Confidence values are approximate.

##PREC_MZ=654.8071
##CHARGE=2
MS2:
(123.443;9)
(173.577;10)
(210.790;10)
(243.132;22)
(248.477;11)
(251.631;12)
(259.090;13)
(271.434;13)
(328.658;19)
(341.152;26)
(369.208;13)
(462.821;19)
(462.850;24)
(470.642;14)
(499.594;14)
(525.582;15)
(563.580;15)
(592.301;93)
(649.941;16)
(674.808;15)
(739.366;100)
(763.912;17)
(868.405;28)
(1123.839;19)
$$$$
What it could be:
1. (pyro)-QSIEEFSATGTR | strong, 90%
Mods: cyclisation to pyroglutamate on the N-terminus
Chemical formula: C55H85N15O22
Monoisotopic mass: 1307.5994 Da
Backbone bonds with an ion: 3 of 11
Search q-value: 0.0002
Observed mass: 1307.600 Da
Fragment matches: 243.13 [internal IE]; 259.09 [internal EE]; 592.30 [y6]; 739.37 [y7]; 868.41 [y8]

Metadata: Taxon: Arabidopsis thaliana. Co-immunoprecipitation with anti-YFP beads coupled to shotgun proteomics was used to identify proteins bound to the plastid protein MKIP1 in Arabidopsis lines expressing MKIP1-YFP, with untransformed wild-type (Col-0) plants as controls. Three independent experiments with multiple replicate plants were analysed separately. Recorded for this sample: strain: Col-0; extract: anti-YFP co-immunoprecipitate. The protein sample was treated with trypsin for digestion. Measured on Q Exactive. Where isotope peaks gave a fragment's charge, it was converted to its singly charged m/z.